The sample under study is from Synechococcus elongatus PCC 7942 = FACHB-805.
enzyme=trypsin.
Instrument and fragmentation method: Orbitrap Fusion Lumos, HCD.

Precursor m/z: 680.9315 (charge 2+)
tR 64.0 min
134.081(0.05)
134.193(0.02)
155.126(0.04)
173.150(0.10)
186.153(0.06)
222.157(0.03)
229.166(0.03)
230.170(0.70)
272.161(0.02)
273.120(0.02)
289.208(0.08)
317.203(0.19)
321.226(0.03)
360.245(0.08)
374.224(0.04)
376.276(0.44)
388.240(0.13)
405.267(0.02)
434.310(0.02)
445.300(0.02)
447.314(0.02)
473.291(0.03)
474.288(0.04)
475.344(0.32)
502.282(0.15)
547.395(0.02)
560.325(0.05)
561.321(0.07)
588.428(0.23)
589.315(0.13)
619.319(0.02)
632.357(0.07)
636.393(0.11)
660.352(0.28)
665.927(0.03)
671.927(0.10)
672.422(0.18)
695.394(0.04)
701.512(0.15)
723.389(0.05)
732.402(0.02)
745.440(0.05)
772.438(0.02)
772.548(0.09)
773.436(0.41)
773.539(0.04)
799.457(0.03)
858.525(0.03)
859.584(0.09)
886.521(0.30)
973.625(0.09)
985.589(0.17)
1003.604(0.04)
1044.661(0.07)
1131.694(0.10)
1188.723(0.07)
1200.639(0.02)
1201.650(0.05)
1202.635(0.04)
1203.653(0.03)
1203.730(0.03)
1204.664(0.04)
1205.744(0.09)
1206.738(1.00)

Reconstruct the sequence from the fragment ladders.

Precursor m/z = 680.9315, charge = 2+, neutral mass = 1359.848 Da.

y series from the C-terminal end, starting value H2O + H+ (19.018):
y1 376.276: +357.258 = K(+229.16)
y2 475.344: +99.068 = V
y3 588.428: +113.084 = L/I
y4 701.512: +113.084 = L/I
y5 772.548: +71.036 = A
y6 859.584: +87.036 = S
y7 973.625: +114.041 = N
y8 1044.661: +71.036 = A
Subtracting the last y ion from MH+: 316.19 = S with the terminal +229.16

The b series goes from the N-terminus, and its starting value is a proton (1.007):
b1 317.203: +316.196 = S with the terminal +229.16
b2 388.240: +71.037 = A
b3 502.282: +114.042 = N
b4 589.315: +87.033 = S
b5 660.352: +71.037 = A
b6 773.436: +113.084 = L/I
b7 886.521: +113.085 = L/I
b8 985.589: +99.068 = V
MH+ less water exceeds the last b ion by 357.26, corresponding to K(+229.16)

Peptide match (tmt)-SANSALIVK(tmt); calc. mass 1359.849 Da. The masses do not tell L from I, so that choice is not read from the ladders.

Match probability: 99%
Explained peaks: 230.170 -> intact tag, 272.161 -> internal-SAL, 273.120 -> internal-ANS, 289.208 -> a1, 317.203 -> b1, 360.245 -> a2, 376.276 -> y1, 388.240 -> b2, 474.288 -> a3, 475.344 -> y2, 502.282 -> b3, 561.321 -> a4, 588.428 -> y3, 589.315 -> b4, 632.357 -> a5, 660.352 -> b5, 671.927 -> parent-H2O^2, 672.422 -> parent-NH3^2, 701.512 -> y4, 745.440 -> a6, 772.548 -> y5, 773.436 -> b6, 773.539 -> y5 13C, 858.525 -> a7, 859.584 -> y6, 886.521 -> b7, 973.625 -> y7, 985.589 -> b8, 1044.661 -> y8